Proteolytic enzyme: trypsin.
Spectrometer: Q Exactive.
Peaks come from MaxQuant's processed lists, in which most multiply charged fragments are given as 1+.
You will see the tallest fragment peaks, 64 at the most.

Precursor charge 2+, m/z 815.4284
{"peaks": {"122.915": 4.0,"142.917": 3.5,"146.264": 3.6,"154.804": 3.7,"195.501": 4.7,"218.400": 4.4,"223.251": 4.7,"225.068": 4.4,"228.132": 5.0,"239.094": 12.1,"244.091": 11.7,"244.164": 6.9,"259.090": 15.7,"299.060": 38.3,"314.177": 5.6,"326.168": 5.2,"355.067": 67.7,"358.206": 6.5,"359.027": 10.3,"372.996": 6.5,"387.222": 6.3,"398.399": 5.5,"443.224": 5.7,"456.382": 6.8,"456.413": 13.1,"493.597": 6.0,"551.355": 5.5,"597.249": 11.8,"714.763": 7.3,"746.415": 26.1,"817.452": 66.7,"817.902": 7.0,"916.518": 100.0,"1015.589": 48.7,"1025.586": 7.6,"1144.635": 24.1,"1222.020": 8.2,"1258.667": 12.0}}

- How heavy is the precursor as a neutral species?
  It comes to 1628.842 Da, via (m/z − 1.00728) × 2.

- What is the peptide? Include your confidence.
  {"EEINEVVAFLQNPK": "confident, 99%"}

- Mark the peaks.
  244.16 is y2; 358.21 is y3; 746.42 is y6; 817.45 is y7; 916.52 is y8; 1015.59 is y9; 1144.64 is y10; 1258.67 is y11; 259.09 is b2; 597.25 is b5-H2O; 228.13 is int. IN; 244.09 is int. NE

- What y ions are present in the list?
  y2, y3, y6, y7, y8, y9, y10 and y11.

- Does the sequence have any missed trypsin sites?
  None were missed.